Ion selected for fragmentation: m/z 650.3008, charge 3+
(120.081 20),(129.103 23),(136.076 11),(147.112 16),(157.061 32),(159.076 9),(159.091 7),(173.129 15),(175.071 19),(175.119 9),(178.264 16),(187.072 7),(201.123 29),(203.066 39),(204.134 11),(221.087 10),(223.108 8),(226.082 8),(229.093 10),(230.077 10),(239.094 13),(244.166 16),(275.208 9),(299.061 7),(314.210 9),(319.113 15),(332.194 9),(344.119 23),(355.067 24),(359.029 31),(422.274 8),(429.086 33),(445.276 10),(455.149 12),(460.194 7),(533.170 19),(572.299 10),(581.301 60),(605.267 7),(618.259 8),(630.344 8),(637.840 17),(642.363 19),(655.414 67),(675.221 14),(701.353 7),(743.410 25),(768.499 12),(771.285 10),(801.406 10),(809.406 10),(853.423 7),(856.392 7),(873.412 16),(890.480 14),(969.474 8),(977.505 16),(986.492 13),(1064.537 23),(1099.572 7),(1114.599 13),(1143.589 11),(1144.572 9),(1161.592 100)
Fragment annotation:
mz,ion
147.11,y1 +K
275.21,y2 +K
422.27,y3 +F
642.36,y5 +GY
743.41,y6 +T
890.48,y7 +F
977.51,y8 +S
1064.54,y9 +S
1161.59,y10 +P
581.30,y10++
637.84,y11++ +L
809.41,y14++ +NND
203.07,b2 +SD
675.22,b6
129.10,y1-H2O
1143.59,y10-H2O
1144.57,y10-NH3
572.30,y10-H2O++
771.29,b7-NH3
175.07,a2
159.08,internal-TG
229.09,internal-NN
230.08,internal-ND
344.12,internal-NND
120.08,imm. F
136.08,imm. Y
Possible peptides:
1. SDENNDLPSSFTGYFKK (secure)
Mods: none
Molecular formula: C86H125N21O31
Explained intensity: 50%
Precursor neutral mass: 1947.881 Da
Order not shown by the fragments: S1-D2, N4-D6, G13-Y14

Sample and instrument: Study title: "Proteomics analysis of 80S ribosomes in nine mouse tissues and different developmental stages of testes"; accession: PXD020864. The origin of the sample is Mus musculus. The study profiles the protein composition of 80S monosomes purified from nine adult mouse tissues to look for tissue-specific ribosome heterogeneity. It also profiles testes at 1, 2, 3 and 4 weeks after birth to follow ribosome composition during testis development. Conditions of this sample: material: liver; time: adult; extract: 80S ribosome (monosome) proteins. Digested with trypsin. Note that the data were acquired on Orbitrap Fusion Lumos with HCD fragmentation.